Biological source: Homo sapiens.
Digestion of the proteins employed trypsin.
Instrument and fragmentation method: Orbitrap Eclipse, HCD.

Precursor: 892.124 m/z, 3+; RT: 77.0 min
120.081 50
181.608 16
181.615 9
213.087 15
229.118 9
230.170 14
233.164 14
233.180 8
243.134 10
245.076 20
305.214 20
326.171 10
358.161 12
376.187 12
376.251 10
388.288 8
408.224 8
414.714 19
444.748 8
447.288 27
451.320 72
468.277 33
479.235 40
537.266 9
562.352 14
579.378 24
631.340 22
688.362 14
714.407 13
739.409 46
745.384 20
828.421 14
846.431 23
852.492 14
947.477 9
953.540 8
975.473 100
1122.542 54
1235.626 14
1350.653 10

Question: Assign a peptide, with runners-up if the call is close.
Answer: (tmtpro)-YYGGTEFIDELETLC(cam)QK(tmtpro)
Reliability: 99%
Other candidates: none

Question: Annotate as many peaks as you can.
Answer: F immonium (120.081); int. ID (229.118); int. EL (243.134); int. DE (245.076); tag ion (305.214); int. IDE (358.161); int. FID (376.187); y1 (451.320); b1 (468.277); y2-17 (562.352); y2 (579.378); b2 (631.340); b3 (688.362); y3 (739.409); b4 (745.384); b5-18 (828.421); b5 (846.431); y4 (852.492); a6 (947.477); y5 (953.540); b6 (975.473); b7 (1122.542); b8 (1235.626); b9 (1350.653)

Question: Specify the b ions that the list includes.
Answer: b1, b2, b3, b4, b5, b6, b7, b8 and b9.

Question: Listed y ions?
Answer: y1, y2, y3, y4 and y5.